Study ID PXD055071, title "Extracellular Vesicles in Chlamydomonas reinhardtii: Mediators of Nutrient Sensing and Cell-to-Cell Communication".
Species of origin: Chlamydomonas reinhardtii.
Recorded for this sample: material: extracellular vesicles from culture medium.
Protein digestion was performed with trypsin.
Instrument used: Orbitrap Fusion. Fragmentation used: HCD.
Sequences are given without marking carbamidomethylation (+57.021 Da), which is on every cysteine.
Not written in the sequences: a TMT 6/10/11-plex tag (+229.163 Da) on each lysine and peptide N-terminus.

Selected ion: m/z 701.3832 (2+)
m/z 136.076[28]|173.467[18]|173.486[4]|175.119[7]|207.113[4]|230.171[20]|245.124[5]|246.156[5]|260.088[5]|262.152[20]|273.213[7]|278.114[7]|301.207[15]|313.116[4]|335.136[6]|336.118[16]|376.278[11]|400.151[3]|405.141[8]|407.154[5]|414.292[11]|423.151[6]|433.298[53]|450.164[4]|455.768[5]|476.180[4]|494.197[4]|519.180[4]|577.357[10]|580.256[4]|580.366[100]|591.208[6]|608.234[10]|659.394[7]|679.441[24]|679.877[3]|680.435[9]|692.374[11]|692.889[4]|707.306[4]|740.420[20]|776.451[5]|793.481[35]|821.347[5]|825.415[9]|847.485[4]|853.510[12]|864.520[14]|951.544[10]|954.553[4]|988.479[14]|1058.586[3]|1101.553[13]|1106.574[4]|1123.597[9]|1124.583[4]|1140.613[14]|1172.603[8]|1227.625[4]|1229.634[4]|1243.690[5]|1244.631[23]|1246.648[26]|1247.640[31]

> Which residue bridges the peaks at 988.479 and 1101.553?
Gap of 113.074 observed, consistent with residue mass 113.084 for leucine or isoleucine (L/I).

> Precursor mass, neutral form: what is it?
A neutral mass of 1400.752 Da follows from (m/z − 1.00728) × 2.

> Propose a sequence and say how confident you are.
AIYYITGESR
Assignment confidence: confident, 99%
Alternatives: none

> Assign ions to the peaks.
ion	m/z
imm Y	136.076
y_1	175.119
cleaved tag	230.171
y_2-17	245.124
y_2	262.152
a_1	273.213
b_1	301.207
b_2	414.292
b_3	577.357
p-18^2	692.374
b_4	740.420
y_7	825.415
b_5	853.510
b_6	954.553
y_8	988.479
y_9	1101.553
b_8	1140.613
b_9	1227.625

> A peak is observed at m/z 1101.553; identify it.
Assignment for m/z 1101.553: y_9, i.e. the last 9 residues (IYYITGESR), charge 1+.

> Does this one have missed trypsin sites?
No site was missed.

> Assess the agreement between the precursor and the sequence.
Calc. m/z 701.3824, error +1.1 ppm.

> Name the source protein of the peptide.
Histidine kinase/HSP90-like ATPase domain-containing protein (CHLRE_09g386750v5, A8J1U1), residues 463 to 472.